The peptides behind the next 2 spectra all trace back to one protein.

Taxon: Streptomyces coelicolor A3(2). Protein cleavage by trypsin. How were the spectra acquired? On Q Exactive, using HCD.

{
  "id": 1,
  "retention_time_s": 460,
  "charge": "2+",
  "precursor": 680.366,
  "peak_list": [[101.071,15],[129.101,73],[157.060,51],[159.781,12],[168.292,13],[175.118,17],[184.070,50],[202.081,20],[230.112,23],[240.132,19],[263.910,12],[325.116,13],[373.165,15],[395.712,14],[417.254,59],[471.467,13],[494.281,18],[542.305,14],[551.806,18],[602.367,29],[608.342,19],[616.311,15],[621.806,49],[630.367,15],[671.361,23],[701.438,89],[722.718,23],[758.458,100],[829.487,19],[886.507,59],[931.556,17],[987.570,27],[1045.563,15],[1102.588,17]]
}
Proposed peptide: GSLDTQGVK[Carbamidomethyl]NRK
Est. probability: 90%
Peak labels: y6 758.458, y5 701.438, y1-H2O 129.101, y7 886.507, y3 417.254, y4 602.367, y8 987.570, int(TQ) 230.112, parent-H2O++ 671.361, y10++ 608.342, b3-H2O 240.132, y9++ 551.806, y8++ 494.281, y9 1102.588, imm. Q 101.071, b4 373.165

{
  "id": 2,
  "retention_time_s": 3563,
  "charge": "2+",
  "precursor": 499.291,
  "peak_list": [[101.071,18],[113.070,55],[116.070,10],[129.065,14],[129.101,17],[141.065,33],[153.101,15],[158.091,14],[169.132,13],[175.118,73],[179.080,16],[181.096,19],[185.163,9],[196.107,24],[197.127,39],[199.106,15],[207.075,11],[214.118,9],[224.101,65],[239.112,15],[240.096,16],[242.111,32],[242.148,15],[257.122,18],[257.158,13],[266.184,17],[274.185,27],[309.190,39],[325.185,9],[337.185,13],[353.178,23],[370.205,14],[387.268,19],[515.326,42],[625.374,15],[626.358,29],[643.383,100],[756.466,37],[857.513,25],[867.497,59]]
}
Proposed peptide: [Carbamyl]-PTIQQLVR
Est. probability: 90%
Peak labels: y5 643.383, y1 175.118, b2-H2O 224.101, a1 113.070, y4 515.326, y6 756.466, b1 141.065, b2 242.111, y5-NH3 626.358, y2 274.185, y7 857.513, y3 387.268, imm. Q 101.071, int(QQ) 257.122, int(IQ) 242.148, y1-NH3 158.091, int(IQQ) 370.205, y2-NH3 257.158, b3-H2O 337.185, a2 214.118

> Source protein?
Small ribosomal subunit protein uS12 (rpsL, P0A4A3).

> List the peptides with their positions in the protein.
PTIQQLVR (2-9), GSLDTQGVKNRK (100-111).

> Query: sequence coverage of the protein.
Covered residues: 20/123 (16%).